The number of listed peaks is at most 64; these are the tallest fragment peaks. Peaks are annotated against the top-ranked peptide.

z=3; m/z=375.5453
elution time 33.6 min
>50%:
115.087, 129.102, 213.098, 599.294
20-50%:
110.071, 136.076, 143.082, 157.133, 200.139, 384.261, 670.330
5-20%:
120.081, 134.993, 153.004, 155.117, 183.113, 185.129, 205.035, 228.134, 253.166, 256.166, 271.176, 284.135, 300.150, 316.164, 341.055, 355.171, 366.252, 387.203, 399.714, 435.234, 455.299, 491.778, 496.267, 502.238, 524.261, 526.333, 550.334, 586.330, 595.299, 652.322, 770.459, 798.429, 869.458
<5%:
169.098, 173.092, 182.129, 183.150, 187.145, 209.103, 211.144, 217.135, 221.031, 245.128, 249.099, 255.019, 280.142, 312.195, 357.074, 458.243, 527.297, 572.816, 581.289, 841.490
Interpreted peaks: 213.10 (y_2 +HG), 284.14 (y_3 +A), 355.17 (y_4 +A), 502.24 (y_5 +F), 599.29 (y_6 +P), 300.15 (y_6^2+), 670.33 (y_7 +A), 798.43 (y_8 +K), 399.71 (y_8^2+), 869.46 (y_9 +A), 435.23 (y_9^2+), 491.78 (y_10^2+ +L), 527.30 (y_11^2+ +A), 143.08 (b_2 +AA), 256.17 (b_3 +L), 455.30 (b_5 +AK), 526.33 (b_6 +A), 312.20 (b_7^2+ +P), 770.46 (b_8 +F), 841.49 (b_9 +A), 115.09 (a_2), 157.13 (int. AL-CO), 169.10 (int. AP), 185.13 (int. AL), 200.14 (int. AK), 209.10 (int. AH), 217.14 (int. PF-CO), 245.13 (int. PF), 271.18 (int. AKA), 280.14 (int. AAH), 316.16 (int. APF), 384.26 (int. ALAK), 387.20 (int. APFA), 524.26 (int. PFAAH), 110.07 (immonium H), 120.08 (immonium F)
Proposed peptides: {"AALAKAPFAAHG": 0.99}
Modifications: none | Share of listed intensity explained: 70% | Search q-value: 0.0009 | Protein match: Proteasome subunit beta type-2 (PSMB2, P49721) | Residues: 122-133 | Protein's organism: Homo sapiens | Observed mass: 1123.614 Da | Residues the ladder does not order: H11-G12

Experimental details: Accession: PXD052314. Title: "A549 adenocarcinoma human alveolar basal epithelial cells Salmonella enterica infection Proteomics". The study's record names Escherichia coli and Homo sapiens. The sample: strain: A549; material: cells. No protease step here; the peptides were measured undigested. Precursors were fragmented using HCD; instrument: Orbitrap Exploris 480.